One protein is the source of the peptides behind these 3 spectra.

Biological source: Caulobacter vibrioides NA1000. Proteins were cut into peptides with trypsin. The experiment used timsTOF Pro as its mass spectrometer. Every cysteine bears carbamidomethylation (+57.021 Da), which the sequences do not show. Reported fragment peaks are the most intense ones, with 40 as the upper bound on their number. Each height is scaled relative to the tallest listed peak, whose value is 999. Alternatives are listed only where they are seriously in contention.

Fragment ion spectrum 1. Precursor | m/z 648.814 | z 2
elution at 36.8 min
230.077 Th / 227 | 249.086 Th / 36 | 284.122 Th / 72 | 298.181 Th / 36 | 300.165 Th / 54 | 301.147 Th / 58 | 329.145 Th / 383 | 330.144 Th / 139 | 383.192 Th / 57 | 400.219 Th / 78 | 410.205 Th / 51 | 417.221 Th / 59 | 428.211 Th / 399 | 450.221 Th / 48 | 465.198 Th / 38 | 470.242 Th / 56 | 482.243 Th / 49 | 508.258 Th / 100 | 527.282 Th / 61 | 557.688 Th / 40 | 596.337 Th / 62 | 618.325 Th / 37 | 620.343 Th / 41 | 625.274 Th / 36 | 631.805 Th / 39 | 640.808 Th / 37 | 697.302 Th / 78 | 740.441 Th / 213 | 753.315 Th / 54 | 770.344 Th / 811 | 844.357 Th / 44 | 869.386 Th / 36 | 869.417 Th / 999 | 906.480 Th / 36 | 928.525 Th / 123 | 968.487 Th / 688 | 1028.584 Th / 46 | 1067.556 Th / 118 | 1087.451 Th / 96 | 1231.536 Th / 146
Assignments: 869.417 = y7, 770.344 = y6, 968.487 = y8, 428.211 = b4, 329.145 = b3, 230.077 = b2, 1067.556 = y9, 508.258 = y4, 400.219 = a4, 527.282 = b5, 301.147 = a3, 753.315 = y6-NH3, 410.205 = b4-H2O, 465.198 = int FDTT
Top hit: DNVVVFDTTMR
Certainty: high

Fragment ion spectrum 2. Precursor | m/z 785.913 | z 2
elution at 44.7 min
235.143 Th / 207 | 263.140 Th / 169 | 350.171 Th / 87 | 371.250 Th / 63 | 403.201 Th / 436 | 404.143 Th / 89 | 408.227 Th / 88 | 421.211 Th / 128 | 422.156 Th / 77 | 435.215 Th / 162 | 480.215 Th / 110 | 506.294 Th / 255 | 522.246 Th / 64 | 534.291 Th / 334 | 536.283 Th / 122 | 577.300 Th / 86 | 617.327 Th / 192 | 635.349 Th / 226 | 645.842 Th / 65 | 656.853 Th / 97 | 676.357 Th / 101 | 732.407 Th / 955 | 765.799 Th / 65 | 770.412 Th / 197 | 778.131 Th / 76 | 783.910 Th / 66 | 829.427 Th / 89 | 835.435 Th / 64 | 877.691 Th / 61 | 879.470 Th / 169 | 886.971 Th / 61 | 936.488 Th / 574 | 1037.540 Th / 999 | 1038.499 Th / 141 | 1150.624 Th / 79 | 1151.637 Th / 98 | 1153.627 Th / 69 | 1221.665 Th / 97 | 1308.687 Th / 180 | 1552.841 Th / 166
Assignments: 1037.540 = y9, 732.407 = y6, 936.488 = b9, 403.201 = b4-H2O, 534.291 = b5, 635.349 = b6, 235.143 = a2, 617.327 = b6-H2O, 1308.687 = y12, 263.140 = b2, 879.470 = y7, 421.211 = b4, 536.283 = y4, 1151.637 = y10 13C, 1221.665 = y11, 408.227 = y3, 350.171 = b3, 1150.624 = y10, 645.842 = y12-H2O²⁺
Top hit: YVSAITGFPVQFNK
Certainty: high

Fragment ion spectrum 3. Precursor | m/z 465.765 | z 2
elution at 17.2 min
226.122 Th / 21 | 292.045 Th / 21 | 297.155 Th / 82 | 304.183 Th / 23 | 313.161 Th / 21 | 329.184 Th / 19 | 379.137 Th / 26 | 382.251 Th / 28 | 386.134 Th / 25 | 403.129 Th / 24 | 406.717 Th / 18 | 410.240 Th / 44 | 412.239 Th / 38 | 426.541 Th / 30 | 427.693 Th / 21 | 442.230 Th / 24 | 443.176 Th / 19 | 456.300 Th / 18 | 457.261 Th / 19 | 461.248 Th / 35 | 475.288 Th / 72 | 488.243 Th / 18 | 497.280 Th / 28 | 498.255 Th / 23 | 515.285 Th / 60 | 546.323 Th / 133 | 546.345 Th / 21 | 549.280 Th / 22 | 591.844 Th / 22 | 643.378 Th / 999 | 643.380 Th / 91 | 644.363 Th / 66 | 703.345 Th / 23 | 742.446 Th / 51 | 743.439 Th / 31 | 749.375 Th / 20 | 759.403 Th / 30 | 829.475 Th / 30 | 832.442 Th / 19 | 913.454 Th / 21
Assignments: 643.378 = y7, 546.323 = y6, 297.155 = int PAGA, 475.288 = y5, 742.446 = y8, 410.240 = int PAGAI, 829.475 = y9, 329.184 = int GAIS
Top hit: TSVPAGAISK
Certainty: high

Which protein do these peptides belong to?
2-isopropylmalate synthase (leuA, B8H607).

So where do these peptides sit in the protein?
TSVPAGAISK (2-11), DNVVVFDTTMR (13-23), YVSAITGFPVQFNK (282-295).

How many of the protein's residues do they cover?
7% coverage, from 35 of 524 residues.